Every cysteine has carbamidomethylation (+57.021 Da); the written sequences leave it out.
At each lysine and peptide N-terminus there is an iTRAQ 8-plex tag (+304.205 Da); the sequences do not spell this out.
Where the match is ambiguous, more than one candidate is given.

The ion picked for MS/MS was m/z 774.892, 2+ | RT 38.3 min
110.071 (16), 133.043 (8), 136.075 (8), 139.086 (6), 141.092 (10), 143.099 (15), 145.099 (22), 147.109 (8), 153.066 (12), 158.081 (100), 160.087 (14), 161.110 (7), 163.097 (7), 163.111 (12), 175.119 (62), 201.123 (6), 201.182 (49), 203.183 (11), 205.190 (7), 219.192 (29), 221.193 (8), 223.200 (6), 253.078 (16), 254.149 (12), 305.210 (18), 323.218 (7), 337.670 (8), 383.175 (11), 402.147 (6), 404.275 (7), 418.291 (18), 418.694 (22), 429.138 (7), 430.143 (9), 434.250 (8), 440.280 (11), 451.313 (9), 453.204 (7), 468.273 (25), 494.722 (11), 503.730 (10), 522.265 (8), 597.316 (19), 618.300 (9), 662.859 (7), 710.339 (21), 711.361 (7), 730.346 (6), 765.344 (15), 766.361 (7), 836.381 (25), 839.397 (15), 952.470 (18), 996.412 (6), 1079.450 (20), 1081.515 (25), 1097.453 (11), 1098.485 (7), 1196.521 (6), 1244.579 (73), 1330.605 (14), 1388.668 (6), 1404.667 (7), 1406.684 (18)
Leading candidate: YEIESTAFER (prob. 99%)
Mods: only the fixed ones | Monoisotopic mass: 1547.7774 Da | Matched intensity: 23% | Bond coverage: 6 of 9
Peak labels: y1 +R (175.119), y4 +AFE (522.265), y6 +ST (710.339), y7 +E (839.397), y8 +I (952.470), y9 +E (1081.515), b1 +Y (468.273), b2 +E (597.316), a1 (440.280), imm Y (136.075), cleaved tag (305.210)

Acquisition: The sample is from Penaeus vannamei. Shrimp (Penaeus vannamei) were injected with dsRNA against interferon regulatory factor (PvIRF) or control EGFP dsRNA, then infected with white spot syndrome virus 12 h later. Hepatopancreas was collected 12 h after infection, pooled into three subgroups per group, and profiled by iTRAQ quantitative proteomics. Sample details: material: hepatopancreas; treatment: white spot syndrome virus infection; time: 12 h post infection. Enzymatic digestion was performed using trypsin. The peptides were measured on Q Exactive HF.